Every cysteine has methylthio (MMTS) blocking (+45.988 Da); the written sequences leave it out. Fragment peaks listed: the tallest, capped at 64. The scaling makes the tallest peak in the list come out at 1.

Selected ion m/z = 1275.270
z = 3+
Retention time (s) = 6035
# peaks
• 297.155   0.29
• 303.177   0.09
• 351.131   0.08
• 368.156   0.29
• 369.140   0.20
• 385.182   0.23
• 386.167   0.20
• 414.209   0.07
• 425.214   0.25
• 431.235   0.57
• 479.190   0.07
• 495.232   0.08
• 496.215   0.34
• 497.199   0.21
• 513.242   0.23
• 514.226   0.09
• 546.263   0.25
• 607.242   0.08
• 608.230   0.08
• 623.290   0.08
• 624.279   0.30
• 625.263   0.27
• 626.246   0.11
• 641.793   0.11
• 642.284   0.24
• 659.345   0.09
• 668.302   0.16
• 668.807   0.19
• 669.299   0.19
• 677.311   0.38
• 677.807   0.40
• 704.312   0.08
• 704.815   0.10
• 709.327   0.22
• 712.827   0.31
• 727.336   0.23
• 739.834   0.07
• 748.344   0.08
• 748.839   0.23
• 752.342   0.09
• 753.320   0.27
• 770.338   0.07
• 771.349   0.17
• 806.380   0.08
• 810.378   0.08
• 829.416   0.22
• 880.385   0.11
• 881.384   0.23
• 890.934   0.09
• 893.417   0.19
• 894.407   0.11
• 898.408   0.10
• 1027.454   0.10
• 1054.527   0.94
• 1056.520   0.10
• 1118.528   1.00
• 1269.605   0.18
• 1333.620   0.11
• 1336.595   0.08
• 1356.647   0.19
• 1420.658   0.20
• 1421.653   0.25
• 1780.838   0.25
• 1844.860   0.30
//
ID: QEQQQQQQQQAAAVAAAATPQAQSSQPQSM(ox)LDQQR
Confidence in the match: fairly confident, 90%
Calculated monoisotopic mass: 3822.7940 Da | Share of listed intensity explained: 68% | Cleavages seen: 16 of 34 | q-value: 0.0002 | Species: Homo sapiens | Measured neutral mass: 3822.788 Da
Annotated peaks:
| m/z | ion |
|---|---|
| 297.155 | internal PQA |
| 303.177 | y2 |
| 368.156 | b3-H2O |
| 369.140 | b3-NH3 |
| 385.182 | internal QQQ |
| 386.167 | b3 |
| 414.209 | y3-NH3 |
| 425.214 | internal PQAQ |
| 431.235 | y3 |
| 496.215 | b4-H2O |
| 497.199 | b4-NH3 |
| 513.242 | internal QQQQ |
| 514.226 | b4 |
| 546.263 | y4 |
| 624.279 | b5-H2O |
| 625.263 | b5-NH3 |
| 642.284 | b5 |
| 659.345 | y5 |
| 752.342 | b6-H2O |
| 753.320 | b6-NH3 |
| 770.338 | b6 |
| 806.380 | y6 |
| 810.378 | y14++ |
| 829.416 | y7-CH4SO |
| 880.385 | b7-H2O |
| 881.384 | b7-NH3 |
| 893.417 | y7 |
| 898.408 | b7 |
| 1054.527 | y9-CH4SO |
| 1118.528 | y9 |
| 1269.605 | prec-NH3+++ |
| 1333.620 | y11 |
| 1336.595 | b11-NH3 |
| 1356.647 | y12-CH4SO |
| 1420.658 | y12 |
| 1421.653 | y12 isotope |
| 1844.860 | y16 |

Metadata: Taxon: Homo sapiens. Cleavage enzyme: trypsin. Instrument = Q Exactive; fragmentation = HCD.